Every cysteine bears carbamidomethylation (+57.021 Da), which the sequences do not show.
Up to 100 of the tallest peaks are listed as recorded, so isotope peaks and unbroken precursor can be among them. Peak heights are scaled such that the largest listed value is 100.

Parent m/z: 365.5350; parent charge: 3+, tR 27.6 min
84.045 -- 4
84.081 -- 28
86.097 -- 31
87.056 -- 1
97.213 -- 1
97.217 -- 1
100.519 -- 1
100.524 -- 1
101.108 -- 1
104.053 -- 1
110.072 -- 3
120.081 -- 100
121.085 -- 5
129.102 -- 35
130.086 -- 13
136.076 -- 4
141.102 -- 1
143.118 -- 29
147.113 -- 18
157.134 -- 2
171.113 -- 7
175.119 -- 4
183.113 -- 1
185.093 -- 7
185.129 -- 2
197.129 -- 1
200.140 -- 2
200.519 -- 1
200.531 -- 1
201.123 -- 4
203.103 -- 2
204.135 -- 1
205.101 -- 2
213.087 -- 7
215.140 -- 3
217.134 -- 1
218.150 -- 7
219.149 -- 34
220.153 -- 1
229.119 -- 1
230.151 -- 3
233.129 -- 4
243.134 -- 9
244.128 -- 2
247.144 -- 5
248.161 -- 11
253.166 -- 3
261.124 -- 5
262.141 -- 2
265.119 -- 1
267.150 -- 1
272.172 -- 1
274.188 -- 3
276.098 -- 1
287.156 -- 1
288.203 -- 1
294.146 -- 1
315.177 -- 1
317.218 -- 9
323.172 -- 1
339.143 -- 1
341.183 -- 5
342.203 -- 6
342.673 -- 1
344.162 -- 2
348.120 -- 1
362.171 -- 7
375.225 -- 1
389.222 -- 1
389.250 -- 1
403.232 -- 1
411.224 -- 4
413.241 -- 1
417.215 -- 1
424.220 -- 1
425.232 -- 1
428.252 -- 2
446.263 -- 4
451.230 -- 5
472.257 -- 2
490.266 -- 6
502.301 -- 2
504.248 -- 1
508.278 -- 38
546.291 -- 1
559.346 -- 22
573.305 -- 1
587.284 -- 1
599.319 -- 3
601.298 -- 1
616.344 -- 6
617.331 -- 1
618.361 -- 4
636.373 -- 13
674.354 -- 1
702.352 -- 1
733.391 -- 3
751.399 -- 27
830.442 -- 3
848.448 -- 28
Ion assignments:
imm K-NH3	84.081
imm K	101.108
imm F	120.081
imm F iso1	121.085
y1-H2O	129.102
y1-NH3	130.086
imm Y	136.076
y1	147.113
int. PD-CO	185.093
int. PD	213.087
a2	219.149
a2 iso1	220.153
y2-H2O	230.151
int. PY-CO	233.129
int. DK	244.128
b2	247.144
y2	248.161
int. PY	261.124
int. YT	265.119
int. PDK	341.183
int. PYT-H2O	344.162
int. PYT	362.171
int. KPY	389.222
y3	411.224
b7^2+	424.220
y4-H2O	490.266
int. DKPY	504.248
y4	508.278
int. PDKPY	601.298
y5-H2O	618.361
y5	636.373
y6-H2O	733.391
y6	751.399
y7-H2O	830.442
y7	848.448
Proposed sequence: VFPDKPYTK
Posterior probability: 0.99
Formula: C53H79N11O14; Theoretical neutral mass: 1093.5808 Da; Bonds covered: 7 of 8

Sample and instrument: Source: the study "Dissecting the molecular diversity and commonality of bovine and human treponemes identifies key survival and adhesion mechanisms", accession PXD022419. Protease for the digest: trypsin. Analysis was carried out on Q Exactive.